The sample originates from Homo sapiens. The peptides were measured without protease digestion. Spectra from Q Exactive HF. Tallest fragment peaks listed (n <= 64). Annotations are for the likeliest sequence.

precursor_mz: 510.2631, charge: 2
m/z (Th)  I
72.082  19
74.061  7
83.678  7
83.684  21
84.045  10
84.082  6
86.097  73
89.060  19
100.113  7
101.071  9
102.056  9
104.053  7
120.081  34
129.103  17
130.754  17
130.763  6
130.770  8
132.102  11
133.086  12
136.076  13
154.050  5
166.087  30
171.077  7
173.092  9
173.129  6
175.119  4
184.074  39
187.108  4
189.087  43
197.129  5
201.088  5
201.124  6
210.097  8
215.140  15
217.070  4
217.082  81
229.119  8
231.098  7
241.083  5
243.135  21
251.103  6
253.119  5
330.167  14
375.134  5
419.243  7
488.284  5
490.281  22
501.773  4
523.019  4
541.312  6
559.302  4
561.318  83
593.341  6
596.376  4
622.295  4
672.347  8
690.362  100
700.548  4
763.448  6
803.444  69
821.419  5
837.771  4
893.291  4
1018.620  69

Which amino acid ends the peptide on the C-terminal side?
L/I, that is, leucine or isoleucine.

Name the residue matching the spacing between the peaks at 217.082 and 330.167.
The residue mass of leucine or isoleucine (L/I) is 113.084, which matches the gap of 113.085.

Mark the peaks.
imm. E-H2O 84.045, imm. L/I 86.097, imm. E 102.056, imm. M 104.053, y1 132.102, int(EA-CO) 173.092, a2 189.087, int(EA) 201.088, int(EL-CO) 215.140, b2 217.082, int(EL) 243.135, b3 330.167, y3 419.243, y4 490.281, y5 561.318, y6-H2O 672.347, y6 690.362, y7 803.444

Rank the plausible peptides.
SELEAARML (high)

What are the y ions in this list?
y1, y3, y4, y5, y6 and y7.

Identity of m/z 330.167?
Assignment for m/z 330.167: b3, i.e. the first 3 residues (SEL), charge 1+.